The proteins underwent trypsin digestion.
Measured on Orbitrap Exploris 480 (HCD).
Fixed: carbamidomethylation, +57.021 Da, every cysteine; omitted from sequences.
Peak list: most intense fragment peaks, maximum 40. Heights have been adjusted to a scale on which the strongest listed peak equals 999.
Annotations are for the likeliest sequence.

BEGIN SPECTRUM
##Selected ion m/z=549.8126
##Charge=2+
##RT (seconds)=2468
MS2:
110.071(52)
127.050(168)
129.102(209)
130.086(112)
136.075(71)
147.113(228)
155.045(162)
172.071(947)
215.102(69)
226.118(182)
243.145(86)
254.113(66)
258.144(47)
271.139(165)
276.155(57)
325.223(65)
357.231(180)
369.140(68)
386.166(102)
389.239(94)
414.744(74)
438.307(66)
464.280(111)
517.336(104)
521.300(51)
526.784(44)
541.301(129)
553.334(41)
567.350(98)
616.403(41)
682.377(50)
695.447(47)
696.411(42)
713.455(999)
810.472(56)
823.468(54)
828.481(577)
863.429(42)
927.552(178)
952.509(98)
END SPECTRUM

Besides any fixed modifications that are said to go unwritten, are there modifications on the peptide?
None.

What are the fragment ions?
713.46 y6
172.07 b2
828.48 y7
147.11 y1
129.10 y1-H2O
357.23 y6++
927.55 y8
271.14 b3
155.05 b2-NH3
541.30 prec-NH3++
130.09 y1-NH3
464.28 y8++
517.34 y4
386.17 b4
567.35 PVKLE internal
952.51 b9
389.24 y3
243.15 a3
414.74 y7++
215.10 VD internal
369.14 b4-NH3
438.31 PVKL internal
254.11 b3-NH3
325.22 PVK internal
276.16 y2
810.47 y7-H2O
823.47 b8
521.30 y9++
258.14 y2-H2O
695.45 y6-H2O
616.40 y5

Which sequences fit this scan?
GNVDPVKLEK
Reliability: confident, 99%